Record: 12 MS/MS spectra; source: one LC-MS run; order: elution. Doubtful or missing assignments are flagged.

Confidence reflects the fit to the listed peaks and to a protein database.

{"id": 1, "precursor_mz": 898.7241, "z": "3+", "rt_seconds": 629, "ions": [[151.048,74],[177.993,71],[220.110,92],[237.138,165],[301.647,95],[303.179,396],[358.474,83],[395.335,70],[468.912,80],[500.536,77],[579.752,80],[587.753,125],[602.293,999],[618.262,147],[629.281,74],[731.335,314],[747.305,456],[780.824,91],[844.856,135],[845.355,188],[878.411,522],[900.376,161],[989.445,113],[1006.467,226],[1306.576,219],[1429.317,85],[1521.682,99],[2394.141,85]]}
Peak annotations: {"y2 +QR": 303.179, "y5 +PSD": 602.293, "y5(2+)": 301.647, "y6 +E": 731.335, "y7 +F": 878.411, "y8 +Q": 1006.467, "y11 +N[Deamidated]GQ": 1306.576, "y13 +TN": 1521.682, "b2 +VH": 237.138, "b5 +EDH": 618.262, "b6 +E": 747.305, "b14(2+)": 780.824, "b15(2+) +Q": 844.856, "y8-NH3": 989.445, "b16-NH3(2+)": 900.376, "b15(2+) 13C": 845.355}
Leading candidate: VHEDHEPTNNTNN[Deamidated]GQQFEPSDQR (prob. 0.80) or VHEDHEPTNN[Deamidated]TNNGQQFEPSDQR (prob. 0.05)
Observed mass: 2693.150 Da

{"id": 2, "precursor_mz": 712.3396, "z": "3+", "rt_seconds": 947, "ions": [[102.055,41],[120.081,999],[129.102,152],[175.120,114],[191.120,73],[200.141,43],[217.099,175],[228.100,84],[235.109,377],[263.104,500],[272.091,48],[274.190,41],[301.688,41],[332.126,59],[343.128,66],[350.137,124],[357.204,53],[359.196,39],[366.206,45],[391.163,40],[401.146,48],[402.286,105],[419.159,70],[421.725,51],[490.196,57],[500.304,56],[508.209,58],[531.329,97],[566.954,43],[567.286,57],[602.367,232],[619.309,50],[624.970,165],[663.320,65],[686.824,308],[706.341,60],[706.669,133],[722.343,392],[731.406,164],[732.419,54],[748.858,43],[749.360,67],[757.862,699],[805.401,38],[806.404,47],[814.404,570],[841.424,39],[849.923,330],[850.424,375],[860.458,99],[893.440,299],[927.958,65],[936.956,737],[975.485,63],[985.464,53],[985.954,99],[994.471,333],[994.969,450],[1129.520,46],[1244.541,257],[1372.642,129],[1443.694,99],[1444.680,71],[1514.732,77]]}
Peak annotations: {"y1 +R": 175.120, "y2 +V": 274.190, "y3 +K": 402.286, "y4 +E": 531.329, "y5 +A": 602.367, "y5(2+)": 301.688, "y6 +E": 731.406, "y6(2+)": 366.206, "y7 +E": 860.458, "y8 +D": 975.485, "y10 +GD[Dehydrated]": 1129.520, "y11 +D": 1244.541, "y12 +K": 1372.642, "y12(2+)": 686.824, "y13 +A": 1443.694, "y13(2+)": 722.343, "y14 +A": 1514.732, "y14(2+)": 757.862, "y15(2+) +L": 814.404, "y16(2+) +A": 849.923, "y17(2+) +S": 893.440, "y18(2+) +S": 936.956, "y18(3+)": 624.970, "y19(2+) +D": 994.471, "y19(3+)": 663.320, "b2 +FD": 263.104, "b3 +S": 350.137, "b5 +SA": 508.209, "y6-H2O(2+)": 357.204, "y7-H2O(2+)": 421.725, "y14-H2O(2+)": 748.858, "y15-H2O(2+)": 805.401, "y18-H2O(2+)": 927.958, "y19-H2O(2+)": 985.464, "y19-NH3(2+)": 985.954, "b3-H2O": 332.126, "b4-H2O": 419.159, "b5-H2O": 490.196, "a2": 235.109, "p-H2O(3+)": 706.341, "p-NH3(3+)": 706.669, "AK internal": 200.141, "SSAL internal": 359.196, "imm. E": 102.055, "imm. F": 120.081, "y14-H2O(2+) 13C": 749.360, "y16(2+) 13C": 850.424, "y19(2+) 13C": 994.969}
Leading candidate: FDSSALAAKDGD[Dehydrated]DEEAEKVR (prob. 0.75) or FDSSALAAKD[Dehydrated]GDDEEAEKVR (prob. 0.10) or FDSSALAAKDGDD[Dehydrated]EEAEKVR (prob. 0.05) or another sequence or form (prob. 0.10)
Observed mass: 2133.997 Da

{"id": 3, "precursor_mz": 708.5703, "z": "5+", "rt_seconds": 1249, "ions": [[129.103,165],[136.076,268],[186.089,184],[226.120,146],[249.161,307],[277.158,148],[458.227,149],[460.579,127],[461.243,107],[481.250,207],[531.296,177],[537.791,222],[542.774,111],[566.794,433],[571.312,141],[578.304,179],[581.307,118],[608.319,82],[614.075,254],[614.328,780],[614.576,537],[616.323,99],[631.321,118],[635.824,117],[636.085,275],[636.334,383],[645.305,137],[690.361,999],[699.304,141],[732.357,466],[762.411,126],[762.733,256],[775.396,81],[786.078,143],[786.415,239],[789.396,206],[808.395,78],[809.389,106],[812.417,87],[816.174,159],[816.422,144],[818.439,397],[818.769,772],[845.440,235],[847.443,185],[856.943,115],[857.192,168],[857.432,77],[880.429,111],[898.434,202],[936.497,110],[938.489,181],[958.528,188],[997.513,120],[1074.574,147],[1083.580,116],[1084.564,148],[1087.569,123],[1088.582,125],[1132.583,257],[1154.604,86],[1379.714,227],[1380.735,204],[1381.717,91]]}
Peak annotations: {"y5": 531.296, "y8 +YNK": 936.497, "y9 +F": 1083.580, "y10 +A": 1154.604, "y12 +PQ": 1379.714, "y12(2+)": 690.361, "y12(3+)": 460.579, "y17(2+)": 938.489, "y21(3+)": 762.411, "y22(3+) +A": 786.078, "y23(3+) +P": 818.439, "y24(3+) +S": 847.443, "y30(3+)": 1087.569, "b2 +IY": 277.158, "b7": 898.434, "b8 +V": 997.513, "b9(2+) +S": 542.774, "b23(3+)": 818.769, "b7-H2O": 880.429, "a2": 249.161, "PAG internal": 226.120, "imm. Y": 136.076, "y22(3+) 13C": 786.415}
Leading candidate: IYYKNESVSPAGSHKPNTAIPQAFYNKAEGVR at M+2 (prob. 0.90)
Modified residues: none | Observed mass: 3537.815 Da (M+2 peak)

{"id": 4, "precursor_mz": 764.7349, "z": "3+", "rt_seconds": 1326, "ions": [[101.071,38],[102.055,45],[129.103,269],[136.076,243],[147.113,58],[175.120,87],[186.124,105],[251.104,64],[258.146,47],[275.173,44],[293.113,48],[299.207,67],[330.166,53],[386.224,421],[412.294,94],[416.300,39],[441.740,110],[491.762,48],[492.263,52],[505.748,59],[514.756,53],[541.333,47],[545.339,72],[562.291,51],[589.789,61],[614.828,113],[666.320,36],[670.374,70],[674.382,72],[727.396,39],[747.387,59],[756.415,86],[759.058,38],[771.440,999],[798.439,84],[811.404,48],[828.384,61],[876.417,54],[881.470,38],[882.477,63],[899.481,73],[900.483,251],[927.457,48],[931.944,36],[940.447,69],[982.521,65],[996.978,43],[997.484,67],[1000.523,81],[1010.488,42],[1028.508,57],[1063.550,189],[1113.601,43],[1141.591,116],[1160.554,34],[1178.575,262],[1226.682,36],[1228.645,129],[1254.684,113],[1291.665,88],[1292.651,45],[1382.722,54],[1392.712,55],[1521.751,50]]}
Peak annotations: {"y1 +R": 175.120, "y3 +IK": 416.300, "y4 +E": 545.339, "y5 +E": 674.382, "y6 +P": 771.440, "y6(2+)": 386.224, "y7 +E": 900.483, "y8 +Y": 1063.550, "y9 +D": 1178.575, "y9(2+)": 589.789, "y10 +L": 1291.665, "y11 +T": 1392.712, "y12(2+) +T": 747.387, "y14(2+) +GA": 811.404, "y16(2+) +EE": 940.447, "y17(2+) +I": 996.978, "b3 +LGK": 299.207, "b4 +I": 412.294, "b5 +E": 541.333, "b6 +E": 670.374, "b7 +G": 727.396, "b8 +A": 798.439, "b9 +T": 899.481, "b10 +T": 1000.523, "b11 +L": 1113.601, "b12 +D": 1228.645, "b12(2+)": 614.828, "y7-H2O": 882.477, "y9-H2O": 1160.554, "y16-NH3(2+)": 931.944, "b9-H2O": 881.470, "b9-NH3(2+)": 441.740, "b10-H2O": 982.521, "b10-H2O(2+)": 491.762, "b10-NH3(2+)": 492.263, "GK internal": 186.124, "YE internal": 293.113, "TLD internal": 330.166, "imm. E": 102.055, "imm. Y": 136.076, "y17(2+) 13C": 997.484}
Leading candidate: LGKIEEGATTLDYEPEEIKR at M+1 (prob. 0.99)
Modified residues: none | Observed mass: 2291.183 Da (M+1 peak)

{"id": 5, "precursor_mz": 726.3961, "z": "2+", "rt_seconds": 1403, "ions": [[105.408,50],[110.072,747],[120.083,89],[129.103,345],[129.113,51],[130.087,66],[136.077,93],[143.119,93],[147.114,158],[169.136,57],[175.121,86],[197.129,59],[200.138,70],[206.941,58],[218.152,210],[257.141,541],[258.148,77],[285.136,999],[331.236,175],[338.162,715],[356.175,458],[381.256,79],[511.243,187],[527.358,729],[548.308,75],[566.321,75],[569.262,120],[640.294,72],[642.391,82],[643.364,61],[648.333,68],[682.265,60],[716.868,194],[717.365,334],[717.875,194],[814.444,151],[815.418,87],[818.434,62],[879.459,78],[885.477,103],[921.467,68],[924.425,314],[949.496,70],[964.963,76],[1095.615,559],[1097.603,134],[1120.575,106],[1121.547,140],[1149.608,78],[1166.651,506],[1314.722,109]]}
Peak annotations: {"y1 +K": 147.114, "y2 +A": 218.152, "y3 +L": 331.236, "y5 +PV": 527.358, "y6 +D": 642.391, "y8 +GD": 814.444, "y9 +A": 885.477, "y11 +PL": 1095.615, "y11(2+)": 548.308, "y12 +A": 1166.651, "b2 +HF": 285.136, "b3 +A": 356.175, "b5 +PL": 566.321, "b9": 924.425, "b10(2+) +P": 511.243, "y1-H2O": 129.103, "y1-NH3": 130.087, "b3-H2O": 338.162, "a2": 257.141, "PV-CO internal": 169.136, "PV internal": 197.129, "PLAGDD internal": 569.262, "imm. H": 110.072, "imm. F": 120.083}
Leading candidate: HFAPLAGDDPVLAK at M+1 (prob. 0.99)
Modified residues: none | Observed mass: 1450.778 Da (M+1 peak)

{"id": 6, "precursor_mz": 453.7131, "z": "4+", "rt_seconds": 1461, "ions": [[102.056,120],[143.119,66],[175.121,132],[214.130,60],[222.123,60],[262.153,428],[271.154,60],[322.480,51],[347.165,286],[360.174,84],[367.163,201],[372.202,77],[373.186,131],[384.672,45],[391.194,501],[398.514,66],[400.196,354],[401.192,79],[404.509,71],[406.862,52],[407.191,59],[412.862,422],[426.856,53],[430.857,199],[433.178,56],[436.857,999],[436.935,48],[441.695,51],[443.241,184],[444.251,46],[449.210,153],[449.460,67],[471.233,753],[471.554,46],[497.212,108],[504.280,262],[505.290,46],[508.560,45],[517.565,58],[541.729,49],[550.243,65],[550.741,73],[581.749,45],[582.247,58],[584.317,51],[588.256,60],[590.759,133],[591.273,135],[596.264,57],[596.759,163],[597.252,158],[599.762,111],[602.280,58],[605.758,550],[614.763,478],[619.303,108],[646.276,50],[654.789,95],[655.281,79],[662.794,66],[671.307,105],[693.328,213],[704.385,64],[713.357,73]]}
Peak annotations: -
Leading candidate: not identified
Observed mass: 1810.823 Da

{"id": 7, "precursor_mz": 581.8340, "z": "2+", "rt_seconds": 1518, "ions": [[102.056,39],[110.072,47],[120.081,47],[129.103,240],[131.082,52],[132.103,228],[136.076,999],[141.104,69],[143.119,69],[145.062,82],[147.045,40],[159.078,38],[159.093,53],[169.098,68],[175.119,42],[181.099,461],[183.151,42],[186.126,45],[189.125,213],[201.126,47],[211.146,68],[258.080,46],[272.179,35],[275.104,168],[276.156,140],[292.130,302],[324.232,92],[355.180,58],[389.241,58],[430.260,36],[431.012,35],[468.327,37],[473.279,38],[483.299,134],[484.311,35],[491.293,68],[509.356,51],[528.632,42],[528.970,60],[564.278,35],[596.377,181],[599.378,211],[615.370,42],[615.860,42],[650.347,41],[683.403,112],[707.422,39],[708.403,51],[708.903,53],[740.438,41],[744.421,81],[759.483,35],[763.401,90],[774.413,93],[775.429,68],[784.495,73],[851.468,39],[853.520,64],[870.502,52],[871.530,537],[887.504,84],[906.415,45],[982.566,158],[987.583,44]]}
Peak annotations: {"y1 +L": 132.103, "y2 +G": 189.125, "y3 +S": 276.156, "y4 +I": 389.241, "y6 +PI": 599.378, "y8 +GK": 784.495, "y9 +S": 871.530, "b2 +YQ": 292.130, "b5 +SGK": 564.278, "b7 +PI": 774.413, "b8 +I": 887.504, "y5-H2O": 484.311, "y9-H2O": 853.520, "y10-NH3": 982.566, "y10-H2O(2+)": 491.293, "b2-NH3": 275.104, "SG internal": 145.062, "PI-CO internal": 183.151, "GK internal": 186.126, "IS internal": 201.126, "PI internal": 211.146, "PII internal": 324.232, "imm. Y": 136.076}
Leading candidate: YQSGKPIISGL (prob. 0.99)
Modified residues: none | Error: +12.1 ppm | Observed mass: 1161.653 Da

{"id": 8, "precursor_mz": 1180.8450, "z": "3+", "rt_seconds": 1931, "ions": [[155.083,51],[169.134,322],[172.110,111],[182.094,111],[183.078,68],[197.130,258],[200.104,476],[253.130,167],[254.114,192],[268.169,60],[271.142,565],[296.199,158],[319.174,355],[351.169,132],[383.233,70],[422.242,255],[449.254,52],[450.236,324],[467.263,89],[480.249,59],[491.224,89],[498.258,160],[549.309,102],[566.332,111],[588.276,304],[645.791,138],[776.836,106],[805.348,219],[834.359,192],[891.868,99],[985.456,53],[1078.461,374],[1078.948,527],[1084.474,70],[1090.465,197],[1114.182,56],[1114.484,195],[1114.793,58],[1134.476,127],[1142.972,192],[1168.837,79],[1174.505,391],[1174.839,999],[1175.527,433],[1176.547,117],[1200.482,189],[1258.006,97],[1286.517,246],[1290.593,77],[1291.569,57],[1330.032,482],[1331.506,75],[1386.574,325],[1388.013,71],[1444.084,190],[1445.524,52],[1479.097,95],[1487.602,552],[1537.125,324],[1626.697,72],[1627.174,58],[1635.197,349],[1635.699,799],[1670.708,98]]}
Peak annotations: {"y3 +SGR": 319.174, "y5 +GD": 491.224, "y8 +QGE": 805.348, "y11(2+) +VRD": 588.276, "y12 +D": 1290.593, "y12(2+)": 645.791, "y14(2+) +FD": 776.836, "y15(2+) +D": 834.359, "y16(2+) +D": 891.868, "y19(2+) +PFE": 1078.461, "y20(2+) +E": 1142.972, "y21(2+) +D": 1200.482, "y22(2+) +D": 1258.006, "y23(2+) +G": 1286.517, "y24(2+) +S": 1330.032, "y25(2+) +L": 1386.574, "y26(2+) +D": 1444.084, "y27(2+) +S": 1487.602, "y28(2+) +V": 1537.125, "y30(2+) +PV": 1635.197, "y30(3+)": 1090.465, "y31(2+) +A": 1670.708, "b2 +QA": 200.104, "b3 +A": 271.142, "b5 +PV": 467.263, "b6 +V": 566.332, "y20-NH3(2+)": 1134.476, "y27-NH3(2+)": 1479.097, "y30-NH3(2+)": 1626.697, "b2-H2O": 182.094, "b2-NH3": 183.078, "b3-H2O": 253.130, "b3-NH3": 254.114, "b4-NH3": 351.169, "b5-H2O": 449.254, "b5-NH3": 450.236, "b6-NH3": 549.309, "a2": 172.110, "p-H2O(3+)": 1174.505, "p-NH3(3+)": 1174.839, "PV-CO internal": 169.134, "PV internal": 197.130, "APV internal": 268.169, "PVV internal": 296.199, "PVVS internal": 383.233, "PVVSD internal": 498.258, "y30(2+) 13C": 1635.699}
Leading candidate: QAAPVVSDLSGDDEPFEDDFDDVRDQGEGDSGR at M+1 (prob. 0.99)
Modified residues: none | Observed mass: 3539.513 Da (M+1 peak)

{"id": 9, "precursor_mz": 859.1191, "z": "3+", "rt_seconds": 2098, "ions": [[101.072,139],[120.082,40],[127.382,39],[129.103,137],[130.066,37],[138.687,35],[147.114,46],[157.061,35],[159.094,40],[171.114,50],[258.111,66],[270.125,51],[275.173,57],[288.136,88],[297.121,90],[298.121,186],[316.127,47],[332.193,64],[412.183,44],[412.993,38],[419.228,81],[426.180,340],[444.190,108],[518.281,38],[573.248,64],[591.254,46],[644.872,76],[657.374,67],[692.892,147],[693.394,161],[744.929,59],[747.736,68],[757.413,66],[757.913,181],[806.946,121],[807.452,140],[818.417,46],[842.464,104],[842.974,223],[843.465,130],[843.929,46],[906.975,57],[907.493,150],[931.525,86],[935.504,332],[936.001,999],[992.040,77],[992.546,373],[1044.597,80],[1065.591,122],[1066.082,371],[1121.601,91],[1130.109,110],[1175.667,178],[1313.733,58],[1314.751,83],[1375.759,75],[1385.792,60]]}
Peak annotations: {"y1 +K": 147.114, "y3 +GA": 275.173, "y4 +G": 332.193, "y5 +S": 419.228, "y13": 1313.733, "y13(2+)": 657.374, "y14(2+) +A": 692.892, "y15(2+) +E": 757.413, "y16(2+) +V": 806.946, "y17(2+) +A": 842.464, "y18(2+) +E": 906.975, "y19(2+) +G": 935.504, "y20(2+) +L": 992.040, "y21(2+) +F": 1065.591, "b2 +EW": 316.127, "b3 +Q": 444.190, "b4 +F": 591.254, "y1-H2O": 129.103, "b2-H2O": 298.121, "b3-H2O": 426.180, "b4-H2O": 573.248, "a2": 288.136, "GEA internal": 258.111, "imm. Q": 101.072, "imm. F": 120.082, "imm. W": 159.094, "y14(2+) 13C": 693.394, "y15(2+) 13C": 757.913, "y16(2+) 13C": 807.452, "y19(2+) 13C": 936.001, "y20(2+) 13C": 992.546}
Leading candidate: EWQFLGEAVEAPQRPFVAVSGGAK at M+2 (prob. 0.99)
Modified residues: none | Observed mass: 2574.335 Da (M+2 peak)

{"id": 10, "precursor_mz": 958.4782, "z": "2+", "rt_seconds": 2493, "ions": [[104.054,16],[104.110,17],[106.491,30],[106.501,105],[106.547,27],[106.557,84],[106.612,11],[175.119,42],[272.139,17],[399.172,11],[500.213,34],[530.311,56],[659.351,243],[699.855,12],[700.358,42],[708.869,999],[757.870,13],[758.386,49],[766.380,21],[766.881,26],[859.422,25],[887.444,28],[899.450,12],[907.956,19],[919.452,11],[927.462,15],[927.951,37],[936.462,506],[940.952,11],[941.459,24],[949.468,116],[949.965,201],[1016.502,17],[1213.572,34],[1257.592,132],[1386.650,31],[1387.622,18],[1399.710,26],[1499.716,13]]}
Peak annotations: {"y1 +R": 175.119, "y4 +LQN": 530.311, "y5 +E": 659.351, "y7 +LD": 887.444, "y8 +E": 1016.502, "y11(2+) +PFR": 708.869, "y12(2+) +D": 766.380, "y13(2+) +W": 859.422, "y14(2+) +P": 907.956, "b4": 500.213, "b10": 1257.592, "b11 +E": 1386.650, "b12 +L": 1499.716, "y2-NH3": 272.139, "y11-NH3": 1399.710, "y11-H2O(2+)": 699.855, "y11-NH3(2+)": 700.358, "y12-NH3(2+)": 757.870, "p-H2O(2+)": 949.468, "p-NH3(2+)": 949.965, "PFRELD internal": 758.386, "y12(2+) 13C": 766.881}
Leading candidate: TPWDPFRELDELQNR (prob. 0.99)
Modified residues: none | Error: +10.1 ppm | Observed mass: 1914.942 Da

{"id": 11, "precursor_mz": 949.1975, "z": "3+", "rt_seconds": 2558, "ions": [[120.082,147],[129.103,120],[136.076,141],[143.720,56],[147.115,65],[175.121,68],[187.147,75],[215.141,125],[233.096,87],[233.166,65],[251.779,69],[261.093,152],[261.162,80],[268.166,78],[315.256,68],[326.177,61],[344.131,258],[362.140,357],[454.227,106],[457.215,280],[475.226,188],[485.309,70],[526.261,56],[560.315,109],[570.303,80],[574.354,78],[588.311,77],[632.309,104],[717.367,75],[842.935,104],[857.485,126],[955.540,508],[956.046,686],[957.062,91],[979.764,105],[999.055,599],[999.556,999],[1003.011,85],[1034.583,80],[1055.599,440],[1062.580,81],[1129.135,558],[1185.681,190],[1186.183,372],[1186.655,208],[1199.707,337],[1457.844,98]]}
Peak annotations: {"y1 +K": 147.115, "y6": 574.354, "y12": 1199.707, "y18(2+)": 857.485, "y20(2+) +PV": 955.540, "y21(2+) +S": 999.055, "y22(2+) +I": 1055.599, "y23(2+) +F": 1129.135, "y24(2+) +L": 1185.681, "b2 +ME": 261.093, "b3 +T": 362.140, "b4 +I": 475.226, "b5 +L": 588.311, "y1-H2O": 129.103, "y5-H2O": 485.309, "b3-H2O": 344.131, "b4-H2O": 457.215, "b5-H2O": 570.303, "b6-H2O": 717.367, "b21-H2O(2+)": 1062.580, "a2": 233.096, "a5": 560.315, "TI-CO internal": 187.147, "TI internal": 215.141, "LF-CO internal": 233.166, "LF internal": 261.162, "PVA internal": 268.166, "imm. F": 120.082, "y20(2+) 13C": 956.046, "y21(2+) 13C": 999.556, "y24(2+) 13C": 1186.183}
Leading candidate: METILFISPVAADGSLPKASLEALTAAK at M+1 (prob. 0.90)
Modified residues: none | Observed mass: 2844.571 Da (M+1 peak)

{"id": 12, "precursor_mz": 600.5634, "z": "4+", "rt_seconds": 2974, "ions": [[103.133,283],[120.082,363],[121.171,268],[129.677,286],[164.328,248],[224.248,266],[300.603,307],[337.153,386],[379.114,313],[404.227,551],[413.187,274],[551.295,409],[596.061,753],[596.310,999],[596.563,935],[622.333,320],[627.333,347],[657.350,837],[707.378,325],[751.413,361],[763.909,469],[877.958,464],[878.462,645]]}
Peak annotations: {"y4": 404.227, "y5 +F": 551.295, "y7 +SL": 751.413, "y12(2+)": 657.350, "y14(2+) +NV": 763.909, "y16(2+) +PM": 877.958, "b3-NH3": 337.153, "b5-H2O": 627.333, "p-H2O(4+)": 596.061, "p-NH3(4+)": 596.310, "imm. F": 120.082, "p-NH3(4+) 13C": 596.563, "y16(2+) 13C": 878.462}
Leading candidate: QPQYKPMNVAEQVISLFAGTR plus a sodium ion in place of a proton (+21.982 Da), site not determined (prob. 0.40) or another sequence or form (prob. 0.60)
Observed mass: 2398.224 Da

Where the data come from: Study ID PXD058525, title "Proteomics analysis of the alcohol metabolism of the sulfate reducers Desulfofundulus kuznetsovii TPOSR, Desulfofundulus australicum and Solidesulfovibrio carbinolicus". Proteins were digested with trypsin. MS2 spectra: HCD, acquired on Orbitrap Exploris 480.